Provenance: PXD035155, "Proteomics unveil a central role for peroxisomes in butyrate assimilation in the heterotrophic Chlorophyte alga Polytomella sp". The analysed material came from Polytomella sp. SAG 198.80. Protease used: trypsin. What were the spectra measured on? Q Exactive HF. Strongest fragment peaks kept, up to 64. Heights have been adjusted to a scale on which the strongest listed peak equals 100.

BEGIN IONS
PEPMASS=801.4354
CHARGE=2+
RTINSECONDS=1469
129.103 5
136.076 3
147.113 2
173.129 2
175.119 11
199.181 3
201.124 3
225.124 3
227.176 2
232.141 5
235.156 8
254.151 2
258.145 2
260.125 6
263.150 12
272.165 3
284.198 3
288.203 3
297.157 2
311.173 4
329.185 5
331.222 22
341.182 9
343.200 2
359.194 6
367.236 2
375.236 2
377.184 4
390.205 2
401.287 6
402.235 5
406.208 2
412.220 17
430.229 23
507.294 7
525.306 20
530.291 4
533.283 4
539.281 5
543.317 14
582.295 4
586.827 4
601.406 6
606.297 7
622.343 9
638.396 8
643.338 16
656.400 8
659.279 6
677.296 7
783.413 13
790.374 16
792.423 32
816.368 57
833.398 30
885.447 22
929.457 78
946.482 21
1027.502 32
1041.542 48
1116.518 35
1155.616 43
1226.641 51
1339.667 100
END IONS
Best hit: SATVAIILGGGESDRR
Posterior probability: 99%
PTMs: none; Chemical formula: C66H116N22O24; Theoretical neutral mass: 1600.8533 Da; Cleavages seen: 9 of 15; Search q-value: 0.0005; Protein match: glucose-1-phosphate adenylyltransferase (PPAR00522_LOCUS6179, A0A6U0V060); Protein positions: 82-97; Neutral mass: 1600.856 Da; Stretches of unproven order: S1-T3, G9-E12, S13-D14
Identified fragments:
internal-TV-CO	173.129
y1	175.119
internal-II-CO	199.181
internal-TV	201.124
internal-II	227.176
b3	260.125
internal-VAI	284.198
y2	331.222
b4-H2O	341.182
internal-ATVA	343.200
b4	359.194
a5	402.235
b5-H2O	412.220
b5	430.229
b6-H2O	525.306
y10++	530.291
y4	533.283
b6	543.317
y11++	586.827
y12++	622.343
b7-H2O	638.396
b7	656.400
prec-H2O++	792.423
y8-NH3	816.368
y8	833.398
y9-NH3	929.457
y9	946.482
y10-H2O	1041.542
y11-NH3	1155.616
y12-NH3	1226.641